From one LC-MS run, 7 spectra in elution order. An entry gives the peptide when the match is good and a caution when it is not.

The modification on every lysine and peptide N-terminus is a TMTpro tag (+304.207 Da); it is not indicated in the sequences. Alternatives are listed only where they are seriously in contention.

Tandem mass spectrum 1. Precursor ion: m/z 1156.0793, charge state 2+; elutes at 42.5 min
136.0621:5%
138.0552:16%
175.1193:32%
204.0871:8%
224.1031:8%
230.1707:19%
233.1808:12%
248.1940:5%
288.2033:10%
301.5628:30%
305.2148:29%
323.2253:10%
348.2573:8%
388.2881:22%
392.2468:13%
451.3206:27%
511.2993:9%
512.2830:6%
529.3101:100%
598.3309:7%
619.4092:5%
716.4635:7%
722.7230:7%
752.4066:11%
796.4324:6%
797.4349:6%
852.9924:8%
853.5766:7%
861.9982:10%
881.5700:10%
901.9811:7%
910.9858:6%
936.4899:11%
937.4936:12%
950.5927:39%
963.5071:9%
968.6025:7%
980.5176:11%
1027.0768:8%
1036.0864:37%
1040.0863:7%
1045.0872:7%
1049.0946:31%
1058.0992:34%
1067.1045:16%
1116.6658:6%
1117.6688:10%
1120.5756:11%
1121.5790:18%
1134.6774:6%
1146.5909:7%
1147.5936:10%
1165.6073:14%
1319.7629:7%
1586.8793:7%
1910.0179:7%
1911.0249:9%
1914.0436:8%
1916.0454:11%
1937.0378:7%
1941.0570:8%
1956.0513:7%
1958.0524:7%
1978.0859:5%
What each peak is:
ion	m/z
y_1	175.1193
y_2	288.2033
y_5	529.3101
b_1	392.2468
b_3	881.5700
b_4	968.6025
y_5-18	511.2993
y_5-17	512.2830
y_6-98	598.3309
y_8-98	796.4324
y_10-98	980.5176
b_4-18	950.5927
b_6-98	1134.6774
a_3	853.5766
tag ion	305.2148
y_8-98 13C	797.4349
Ranking:
#1 SGKSPS(+79.97)PSPTS(+79.97)PGSLR as its M+1 isotope [0.80]
#2 something unlisted [0.20]
Neutral mass: 2310.144 Da (M+1 peak)

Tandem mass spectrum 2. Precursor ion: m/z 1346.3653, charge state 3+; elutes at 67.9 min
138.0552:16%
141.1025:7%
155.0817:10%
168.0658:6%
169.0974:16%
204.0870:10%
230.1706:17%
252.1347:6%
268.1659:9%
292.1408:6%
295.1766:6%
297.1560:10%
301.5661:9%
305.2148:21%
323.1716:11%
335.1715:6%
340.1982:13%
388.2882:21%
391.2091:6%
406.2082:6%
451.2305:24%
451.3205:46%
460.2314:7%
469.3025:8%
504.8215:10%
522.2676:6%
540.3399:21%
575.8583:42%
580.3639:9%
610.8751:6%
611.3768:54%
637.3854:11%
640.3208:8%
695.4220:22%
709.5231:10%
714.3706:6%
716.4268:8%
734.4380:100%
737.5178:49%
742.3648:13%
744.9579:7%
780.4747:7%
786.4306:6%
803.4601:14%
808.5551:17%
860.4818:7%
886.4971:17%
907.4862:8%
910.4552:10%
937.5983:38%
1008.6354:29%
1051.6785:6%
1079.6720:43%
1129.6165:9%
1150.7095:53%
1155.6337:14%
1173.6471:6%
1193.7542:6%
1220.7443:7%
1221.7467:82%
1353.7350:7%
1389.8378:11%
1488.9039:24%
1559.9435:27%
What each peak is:
ion	m/z
y_1	451.3205
y_2	580.3639
y_3	637.3854
y_4	734.4380
b_1	737.5178
b_2	808.5551
b_3	937.5983
b_3^2	469.3025
b_4	1008.6354
b_4^2	504.8215
b_5	1079.6720
b_5^2	540.3399
b_6	1150.7095
b_6^2	575.8583
b_7	1221.7467
b_7^2	611.3768
b_9	1389.8378
b_9^2	695.4220
b_10	1488.9039
b_10^2	744.9579
b_11	1559.9435
b_11^2	780.4747
y_4-18	716.4268
y_5-98	803.4601
y_9-98	1173.6471
a_1	709.5231
a_5	1051.6785
a_7	1193.7542
internal AP-28	141.1025
internal PG	155.0817
internal AP	169.0974
internal PGP	252.1347
internal PAV	268.1659
internal PGH	292.1408
internal PAQ	297.1560
internal APGP	323.1716
internal PGHV	391.2091
internal PGPAQ	451.2305
tag ion	305.2148
Ranking:
#1 KAEAAAAPAVAPGPAQPGHVS(+79.97)PTPATTS(+79.97)PGEK as its M+1 isotope [0.60]
#2 KAEAAAAPAVAPGPAQPGHVSPT(+79.97)PATTS(+79.97)PGEK as its M+1 isotope [0.35]
The site of the modification is ambiguous.
Species: Mus musculus
Neutral mass: 4036.074 Da (M+1 peak)

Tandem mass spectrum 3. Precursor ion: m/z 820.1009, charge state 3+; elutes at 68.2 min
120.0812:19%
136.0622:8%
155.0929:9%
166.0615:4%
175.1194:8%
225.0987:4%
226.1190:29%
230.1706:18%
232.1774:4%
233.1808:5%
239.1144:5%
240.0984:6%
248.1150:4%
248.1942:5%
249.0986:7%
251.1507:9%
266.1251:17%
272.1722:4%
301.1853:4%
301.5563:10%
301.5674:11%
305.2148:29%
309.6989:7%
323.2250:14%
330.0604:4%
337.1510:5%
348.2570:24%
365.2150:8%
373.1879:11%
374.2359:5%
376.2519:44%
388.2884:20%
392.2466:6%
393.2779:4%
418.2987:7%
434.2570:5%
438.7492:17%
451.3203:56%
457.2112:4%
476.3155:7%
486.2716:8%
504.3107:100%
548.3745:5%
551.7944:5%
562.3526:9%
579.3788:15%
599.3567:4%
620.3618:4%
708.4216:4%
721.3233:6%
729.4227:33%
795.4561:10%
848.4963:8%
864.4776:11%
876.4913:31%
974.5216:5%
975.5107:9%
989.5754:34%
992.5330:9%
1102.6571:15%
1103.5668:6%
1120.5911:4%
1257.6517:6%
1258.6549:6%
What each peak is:
ion	m/z
y_1	451.3203
y_2	579.3788
y_3	708.4216
y_4	795.4561
b_1	376.2519
b_2	504.3107
b_4	729.4227
b_5	876.4913
b_6	989.5754
b_7	1102.6571
b_8^2	620.3618
y_2-17	562.3526
y_5-98	864.4776
y_6-98	992.5330
y_7-98	1120.5911
y_8-98	1257.6517
a_1	348.2570
a_2	476.3155
a_5	848.4963
internal QP	226.1190
internal IH	251.1507
internal HQ	266.1251
internal PQF	373.1879
internal PQFL	486.2716
internal PQFLI	599.3567
immonium F	120.0812
tag ion	305.2148
y_8-98 13C	1258.6549
Ranking:
#1 AQPQFLIHQQS(+79.97)SEQK as its M+1 isotope [0.95]
#2 AQPQFLIHQQSS(+79.97)EQK as its M+1 isotope [0.05]
The site of the modification is ambiguous.
Mods: phosphorylation on S11
Species: Mus musculus
Neutral mass: 2457.281 Da (M+1 peak)

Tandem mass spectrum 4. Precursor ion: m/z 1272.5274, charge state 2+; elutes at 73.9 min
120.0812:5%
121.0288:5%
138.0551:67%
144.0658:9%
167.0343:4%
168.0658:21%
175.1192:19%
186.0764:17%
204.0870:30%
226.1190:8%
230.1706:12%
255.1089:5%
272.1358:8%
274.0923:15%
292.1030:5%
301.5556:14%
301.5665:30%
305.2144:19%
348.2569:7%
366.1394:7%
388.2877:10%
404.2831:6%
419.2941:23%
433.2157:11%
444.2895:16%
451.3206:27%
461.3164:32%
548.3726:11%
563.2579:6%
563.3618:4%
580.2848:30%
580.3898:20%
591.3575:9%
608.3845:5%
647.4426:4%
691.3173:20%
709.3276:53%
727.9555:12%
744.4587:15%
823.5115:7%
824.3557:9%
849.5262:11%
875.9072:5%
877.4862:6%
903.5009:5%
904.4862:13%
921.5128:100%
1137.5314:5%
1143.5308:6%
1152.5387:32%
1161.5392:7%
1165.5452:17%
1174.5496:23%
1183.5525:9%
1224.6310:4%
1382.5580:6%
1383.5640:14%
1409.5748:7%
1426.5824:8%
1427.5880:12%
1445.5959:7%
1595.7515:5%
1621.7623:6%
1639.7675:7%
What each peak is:
ion	m/z
y_1	175.1192
y_4	433.2157
y_5	580.2848
y_6	709.3276
y_7	824.3557
b_1	461.3164
b_2	608.3845
b_5	921.5128
y_2-17	272.1358
y_5-17	563.2579
y_6-18	691.3173
b_2-17	591.3575
b_5-18	903.5009
b_5-17	904.4862
b_8-98	1224.6310
a_2	580.3898
immonium F	120.0812
tag ion	305.2144
Ranking:
#1 RFPTDYAS(+79.97)TS(+79.97)EDEFGSNR as its M+1 isotope [0.45]
#2 RFPTDYAS(+79.97)T(+79.97)SEDEFGSNR as its M+1 isotope [0.30]
#3 RFPTDYAST(+79.97)S(+79.97)EDEFGSNR as its M+1 isotope [0.10]
#4 something unlisted [0.15]
The site of the modification is ambiguous.
Species: Mus musculus
Neutral mass: 2543.040 Da (M+1 peak)

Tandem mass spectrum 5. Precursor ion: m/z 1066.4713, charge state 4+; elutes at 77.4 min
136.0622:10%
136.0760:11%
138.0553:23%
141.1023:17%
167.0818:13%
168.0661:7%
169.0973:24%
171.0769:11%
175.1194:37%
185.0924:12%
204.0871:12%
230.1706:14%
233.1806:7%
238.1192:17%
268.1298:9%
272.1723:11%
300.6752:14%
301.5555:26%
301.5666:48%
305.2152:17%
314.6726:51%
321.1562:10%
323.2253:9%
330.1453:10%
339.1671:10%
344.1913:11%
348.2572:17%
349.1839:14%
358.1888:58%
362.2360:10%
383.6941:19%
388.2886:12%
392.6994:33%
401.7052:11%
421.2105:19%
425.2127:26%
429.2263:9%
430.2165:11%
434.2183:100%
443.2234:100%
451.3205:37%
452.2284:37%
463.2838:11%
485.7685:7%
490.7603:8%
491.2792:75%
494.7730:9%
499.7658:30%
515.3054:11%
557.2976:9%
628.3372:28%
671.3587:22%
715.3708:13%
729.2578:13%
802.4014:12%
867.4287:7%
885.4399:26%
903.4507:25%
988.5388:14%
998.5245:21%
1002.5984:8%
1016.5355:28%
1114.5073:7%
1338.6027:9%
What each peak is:
ion	m/z
y_1	175.1194
y_4	515.3054
b_1	362.2360
b_2	491.2792
b_3	628.3372
b_3^2	314.6726
b_4	715.3708
b_4^2	358.1888
b_5	802.4014
b_5^2	401.7052
b_6	903.4507
b_6^2	452.2284
b_7	1016.5355
b_8^2	557.2976
y_6-98	671.3587
b_4-18^2	349.1839
b_5-18^2	392.6994
b_6-18	885.4399
b_6-18^2	443.2234
b_7-18	998.5245
b_7-18^2	499.7658
a_2	463.2838
a_7	988.5388
internal PA-28	141.1023
internal PS-18	167.0818
internal PA	169.0973
internal PS	185.0924
immonium Y	136.0760
tag ion	305.2152
Ranking:
#1 GEHSSTLPAST(+79.97)PSYTSGTSPTSLSSLEEDSDSS(+79.97)PSRR as its M+1 isotope [0.30]
#2 GEHSSTLPAST(+79.97)PSYTSGTSPTSLSSLEEDSDS(+79.97)SPSRR as its M+1 isotope [0.20]
#3 GEHSSTLPASTPS(+79.97)YTSGTSPTSLSSLEEDSDSS(+79.97)PSRR as its M+1 isotope [0.05]
#4 something unlisted [0.45]
The site of the modification is ambiguous.
Neutral mass: 4261.856 Da (M+1 peak)

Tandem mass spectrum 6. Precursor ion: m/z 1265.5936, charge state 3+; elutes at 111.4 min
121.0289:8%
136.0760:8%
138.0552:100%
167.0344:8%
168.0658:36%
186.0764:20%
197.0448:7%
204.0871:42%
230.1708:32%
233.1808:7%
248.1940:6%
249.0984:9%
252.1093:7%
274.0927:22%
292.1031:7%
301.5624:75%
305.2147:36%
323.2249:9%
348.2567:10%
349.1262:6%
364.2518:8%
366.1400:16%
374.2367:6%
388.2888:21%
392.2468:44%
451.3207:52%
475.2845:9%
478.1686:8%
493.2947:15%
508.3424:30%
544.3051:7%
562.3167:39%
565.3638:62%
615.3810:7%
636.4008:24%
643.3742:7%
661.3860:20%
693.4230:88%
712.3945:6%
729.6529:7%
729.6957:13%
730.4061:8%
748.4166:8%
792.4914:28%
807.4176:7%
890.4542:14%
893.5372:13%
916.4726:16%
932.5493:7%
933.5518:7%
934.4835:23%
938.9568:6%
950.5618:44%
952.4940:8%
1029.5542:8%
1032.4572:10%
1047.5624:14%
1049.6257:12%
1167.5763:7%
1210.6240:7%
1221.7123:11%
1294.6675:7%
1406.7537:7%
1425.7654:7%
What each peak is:
ion	m/z
y_1	451.3207
y_2	508.3424
y_3	565.3638
y_4	636.4008
y_5	693.4230
y_6	792.4914
y_7	893.5372
y_8	950.5618
y_9	1049.6257
y_11	1221.7123
y_13^2	712.3945
b_1	392.2468
b_2	493.2947
b_7	1032.4572
y_8-18	932.5493
y_13-17	1406.7537
b_2-18	475.2845
b_3-98	562.3167
b_4-98	661.3860
b_5-98	748.4166
b_7-98	934.4835
b_8-98	1047.5624
b_9-98	1210.6240
a_1	364.2518
internal HN	252.1093
immonium Y	136.0760
tag ion	305.2147
y_8-18 13C	933.5518
Ranking:
#1 STS(+79.97)VSGEIYTLEHNDGS(+79.97)QSDTAVGTVGAGGK as its M+2 isotope [0.25]
#2 STS(+79.97)VSGEIYTLEHNDGSQS(+79.97)DTAVGTVGAGGK as its M+2 isotope [0.20]
#3 STS(+79.97)VSGEIYT(+79.97)LEHNDGSQSDTAVGTVGAGGK as its M+2 isotope [0.15]
#4 STSVS(+79.97)GEIYTLEHNDGS(+79.97)QSDTAVGTVGAGGK as its M+2 isotope [0.10]
#5 something unlisted [0.30]
The site of the modification is ambiguous.
Neutral mass: 3793.759 Da (M+2 peak)

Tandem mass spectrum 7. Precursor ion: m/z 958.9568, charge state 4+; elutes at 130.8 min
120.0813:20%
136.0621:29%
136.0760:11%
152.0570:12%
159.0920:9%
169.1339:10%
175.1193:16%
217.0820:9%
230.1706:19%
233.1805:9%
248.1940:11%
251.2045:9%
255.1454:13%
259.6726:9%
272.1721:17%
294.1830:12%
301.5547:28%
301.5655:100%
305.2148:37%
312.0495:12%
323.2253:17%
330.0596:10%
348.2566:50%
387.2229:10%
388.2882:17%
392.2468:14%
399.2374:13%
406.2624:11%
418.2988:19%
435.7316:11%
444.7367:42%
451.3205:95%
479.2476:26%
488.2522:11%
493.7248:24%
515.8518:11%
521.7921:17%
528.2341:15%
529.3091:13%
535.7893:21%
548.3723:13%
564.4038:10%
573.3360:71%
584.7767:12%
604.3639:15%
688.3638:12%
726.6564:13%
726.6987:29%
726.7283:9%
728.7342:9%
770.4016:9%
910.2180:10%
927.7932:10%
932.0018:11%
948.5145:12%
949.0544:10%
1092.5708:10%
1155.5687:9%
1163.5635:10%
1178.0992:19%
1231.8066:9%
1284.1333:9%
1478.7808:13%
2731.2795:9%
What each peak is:
ion	m/z
y_1	175.1193
y_2	272.1721
y_5	573.3360
y_6	688.3638
y_8	948.5145
y_10	1092.5708
y_14	1478.7808
y_17^2	932.0018
b_2^2	259.6726
b_5^2	493.7248
y_2-17	255.1454
b_3-98^2	294.1830
b_4-98^2	387.2229
b_5-98^2	444.7367
b_6-98^2	528.2341
b_7-98^2	584.7767
immonium F	120.0813
immonium W	159.0920
tag ion	305.2148
Ranking:
#1 RGS(+79.97)WDS(+79.97)LPDTSSTDRLDSVSIGSFLDTVTPR as its M+1 isotope [0.60]
#2 RGS(+79.97)WDSLPDTS(+79.97)STDRLDSVSIGSFLDTVTPR as its M+1 isotope [0.10]
#3 RGS(+79.97)WDSLPDTSS(+79.97)TDRLDSVSIGSFLDTVTPR as its M+1 isotope [0.05]
#4 RGS(+79.97)WDSLPDT(+79.97)SSTDRLDSVSIGSFLDTVTPR as its M+1 isotope [0.05]
#5 something unlisted [0.20]
The site of the modification is ambiguous.
Species: Mus musculus
Neutral mass: 3831.798 Da (M+1 peak)

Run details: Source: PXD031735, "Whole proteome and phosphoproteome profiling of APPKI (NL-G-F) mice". Taxon: Mus musculus. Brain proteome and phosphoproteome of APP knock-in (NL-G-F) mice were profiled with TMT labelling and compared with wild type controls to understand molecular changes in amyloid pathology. Sample conditions: material: brain. Protease for the digest: trypsin. The mass spectrometer used was Q Exactive HF, with HCD as the fragmentation method.